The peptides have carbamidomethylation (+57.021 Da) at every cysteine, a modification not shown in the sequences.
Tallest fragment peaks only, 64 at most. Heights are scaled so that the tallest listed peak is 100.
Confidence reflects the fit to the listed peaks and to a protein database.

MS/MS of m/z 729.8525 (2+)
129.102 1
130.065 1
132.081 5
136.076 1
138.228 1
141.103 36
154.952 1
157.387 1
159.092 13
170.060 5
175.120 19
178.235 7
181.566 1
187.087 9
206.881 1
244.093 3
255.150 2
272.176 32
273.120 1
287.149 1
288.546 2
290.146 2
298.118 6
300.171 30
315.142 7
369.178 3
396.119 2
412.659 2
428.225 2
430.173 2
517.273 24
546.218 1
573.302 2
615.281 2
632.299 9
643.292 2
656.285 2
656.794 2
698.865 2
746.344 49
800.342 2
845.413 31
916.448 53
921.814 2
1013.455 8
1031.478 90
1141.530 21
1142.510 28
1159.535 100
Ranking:
- LWQDAVNDNIDR (99%)
Formula: C62H95N19O22 | Calculated mass: 1457.6899 Da | Precursor error: +0.4 ppm | Matched intensity: 81% | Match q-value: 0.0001 | Protein: LARGE xylosyl- and glucuronyltransferase 2-like (LOC113500366, A0A7E5W9R6) | Position in protein: 261-272 | Observed mass: 1457.690 Da | Stretches of unproven order: L1-W2, N9-I10
Fragment matches:
| m/z | ion |
|---|---|
| 159.09 | imm(W) |
| 175.12 | y1 |
| 244.09 | internal QD |
| 272.18 | a2 |
| 273.12 | y2-NH3 |
| 290.15 | y2 |
| 300.17 | b2 |
| 428.23 | b3 |
| 430.17 | internal WQD |
| 517.27 | y4 |
| 632.30 | y5 |
| 746.34 | y6 |
| 845.41 | y7 |
| 916.45 | y8 |
| 1031.48 | y9 |
| 1141.53 | y10-H2O |
| 1142.51 | y10-NH3 |
| 1159.54 | y10 |

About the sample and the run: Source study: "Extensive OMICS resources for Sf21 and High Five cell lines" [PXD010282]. Species in the dataset: Spodoptera frugiperda and Trichoplusia ni. Sample conditions: strain: High Five; material: cells; extract: tryptic peptides, high pH reversed-phase prefractionated; method: MaxQuant Andromeda peak list, HCD FTMS. Protein cleavage by trypsin. These are deconvoluted peaks, so an ion of higher charge, the precursor included, can appear at its 1+ m/z.